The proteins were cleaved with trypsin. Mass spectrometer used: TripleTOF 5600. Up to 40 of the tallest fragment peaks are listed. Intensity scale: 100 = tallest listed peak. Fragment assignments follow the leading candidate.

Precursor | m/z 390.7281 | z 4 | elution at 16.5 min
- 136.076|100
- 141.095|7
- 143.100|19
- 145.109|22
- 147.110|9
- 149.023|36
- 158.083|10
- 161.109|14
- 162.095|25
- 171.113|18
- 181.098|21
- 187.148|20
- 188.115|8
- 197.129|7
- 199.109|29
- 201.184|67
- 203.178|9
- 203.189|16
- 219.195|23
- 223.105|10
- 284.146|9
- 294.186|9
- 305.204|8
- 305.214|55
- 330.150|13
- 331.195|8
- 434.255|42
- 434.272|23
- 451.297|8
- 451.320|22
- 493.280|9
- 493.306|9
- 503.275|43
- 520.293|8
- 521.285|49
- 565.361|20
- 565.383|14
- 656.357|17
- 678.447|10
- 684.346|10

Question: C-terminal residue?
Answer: Lysine, i.e. K.

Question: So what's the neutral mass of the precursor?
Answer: Computed: 1558.883 Da. Method: (m/z − 1.00728) × 4.

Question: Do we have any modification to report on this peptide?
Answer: Yes: an iTRAQ 8-plex tag on the N-terminus and an iTRAQ 8-plex tag on K8.

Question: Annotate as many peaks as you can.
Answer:
451.320 y1 +K[iTRAQ8plex]
565.361 y2 +N
678.447 y3 +L
434.255 b1 +[iTRAQ8plex]-E
521.285 b2 +S
684.346 b3 +Y
503.275 b2-H2O
656.357 a3
136.076 imm. Y
305.214 tag ion

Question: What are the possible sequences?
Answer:
#1 [iTRAQ8plex]-ESYPTLNK[iTRAQ8plex] | 99%

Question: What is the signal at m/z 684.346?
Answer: The ion b3 gives the peak at m/z 684.346; it corresponds to the first 3 residues (ESY), charge 1+.

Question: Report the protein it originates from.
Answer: Flagellin (TEU_11640, A0A097QWR2), residues 170 to 177.